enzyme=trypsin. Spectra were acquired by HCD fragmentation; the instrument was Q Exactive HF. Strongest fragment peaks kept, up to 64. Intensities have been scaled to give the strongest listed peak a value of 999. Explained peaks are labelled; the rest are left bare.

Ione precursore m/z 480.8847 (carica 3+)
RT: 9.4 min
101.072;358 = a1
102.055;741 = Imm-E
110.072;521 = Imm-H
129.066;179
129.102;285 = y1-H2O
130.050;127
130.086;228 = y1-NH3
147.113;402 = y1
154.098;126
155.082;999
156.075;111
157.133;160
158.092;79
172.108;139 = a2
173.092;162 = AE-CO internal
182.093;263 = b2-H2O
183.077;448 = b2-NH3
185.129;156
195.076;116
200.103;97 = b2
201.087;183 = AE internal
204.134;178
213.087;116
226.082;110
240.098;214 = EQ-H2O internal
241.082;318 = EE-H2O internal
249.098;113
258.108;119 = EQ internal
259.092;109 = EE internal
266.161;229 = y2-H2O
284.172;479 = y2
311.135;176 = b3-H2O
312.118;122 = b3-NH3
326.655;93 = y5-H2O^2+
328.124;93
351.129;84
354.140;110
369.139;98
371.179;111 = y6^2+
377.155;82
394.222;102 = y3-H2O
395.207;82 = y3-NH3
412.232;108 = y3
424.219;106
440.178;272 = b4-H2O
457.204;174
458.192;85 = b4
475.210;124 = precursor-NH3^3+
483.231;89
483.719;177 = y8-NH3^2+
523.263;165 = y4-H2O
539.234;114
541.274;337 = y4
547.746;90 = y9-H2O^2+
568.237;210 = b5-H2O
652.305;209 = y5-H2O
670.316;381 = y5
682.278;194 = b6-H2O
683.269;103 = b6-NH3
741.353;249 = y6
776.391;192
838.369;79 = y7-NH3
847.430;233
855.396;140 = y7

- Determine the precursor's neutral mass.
  The value is 1439.632 Da, the product of (m/z − 1.00728) and 3.

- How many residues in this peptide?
  It has 12 residues.

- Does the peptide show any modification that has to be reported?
  Modifications to report: none.

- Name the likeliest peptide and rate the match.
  {"QAEEQNAEEQHK": 0.99}

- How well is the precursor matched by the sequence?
  The computed m/z is 480.8832; the error is therefore +3.2 ppm.

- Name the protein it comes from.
  Si:ch211-1a19.3 (CELE_T20F10.2, O18092, Caenorhabditis elegans), residues 199 to 210.

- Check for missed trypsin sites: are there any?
  It has none.

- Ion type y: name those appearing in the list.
  y1, y2, y3, y4, y5, y6 and y7.